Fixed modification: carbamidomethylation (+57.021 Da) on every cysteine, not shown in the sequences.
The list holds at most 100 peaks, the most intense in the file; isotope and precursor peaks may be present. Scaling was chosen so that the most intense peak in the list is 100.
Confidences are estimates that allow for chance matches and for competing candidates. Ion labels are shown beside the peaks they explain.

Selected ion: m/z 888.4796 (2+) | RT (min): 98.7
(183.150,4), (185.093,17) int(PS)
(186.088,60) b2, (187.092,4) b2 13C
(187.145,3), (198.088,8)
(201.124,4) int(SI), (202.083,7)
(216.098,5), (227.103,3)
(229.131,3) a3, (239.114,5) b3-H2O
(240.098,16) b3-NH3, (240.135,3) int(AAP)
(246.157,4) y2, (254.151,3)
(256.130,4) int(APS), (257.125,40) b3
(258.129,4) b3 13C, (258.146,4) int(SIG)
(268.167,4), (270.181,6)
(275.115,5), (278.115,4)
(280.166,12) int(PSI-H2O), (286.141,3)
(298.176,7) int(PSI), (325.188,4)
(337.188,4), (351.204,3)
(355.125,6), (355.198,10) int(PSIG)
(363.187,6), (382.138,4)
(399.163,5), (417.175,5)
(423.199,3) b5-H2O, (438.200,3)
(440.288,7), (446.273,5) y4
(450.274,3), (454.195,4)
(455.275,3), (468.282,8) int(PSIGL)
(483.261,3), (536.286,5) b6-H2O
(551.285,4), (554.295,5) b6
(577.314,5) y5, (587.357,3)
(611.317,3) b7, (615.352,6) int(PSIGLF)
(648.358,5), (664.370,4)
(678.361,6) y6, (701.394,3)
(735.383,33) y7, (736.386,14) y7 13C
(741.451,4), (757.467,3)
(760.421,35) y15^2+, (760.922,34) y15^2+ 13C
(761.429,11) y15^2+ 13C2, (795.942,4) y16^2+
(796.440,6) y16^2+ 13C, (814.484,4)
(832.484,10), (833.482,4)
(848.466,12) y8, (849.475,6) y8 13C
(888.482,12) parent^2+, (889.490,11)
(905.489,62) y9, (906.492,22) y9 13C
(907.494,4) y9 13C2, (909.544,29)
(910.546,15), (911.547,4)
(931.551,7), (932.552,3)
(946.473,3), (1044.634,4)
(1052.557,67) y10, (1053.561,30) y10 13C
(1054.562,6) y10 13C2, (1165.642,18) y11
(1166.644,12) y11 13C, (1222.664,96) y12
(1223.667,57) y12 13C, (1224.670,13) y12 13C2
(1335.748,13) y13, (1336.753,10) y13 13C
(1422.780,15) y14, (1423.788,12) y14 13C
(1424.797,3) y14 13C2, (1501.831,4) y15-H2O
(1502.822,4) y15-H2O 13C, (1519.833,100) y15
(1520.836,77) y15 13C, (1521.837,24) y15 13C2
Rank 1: NAAPSIGLFGLGTMSIAR
Confidence in the match: 99%
PTMs: none | Elemental formula: C78H130N22O23S | Theoretical neutral mass: 1774.9400 Da | Precursor error: +2.6 ppm | Explained intensity: 82% | Species: Chlamydomonas reinhardtii | Order taken from the database: N1-A2, S15-I16, A17-R18

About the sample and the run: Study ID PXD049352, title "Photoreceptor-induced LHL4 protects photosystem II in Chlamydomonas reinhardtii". Organism(s): Chlamydomonas reinhardtii. Digest: trypsin. The peptides were measured on Orbitrap Exploris 480.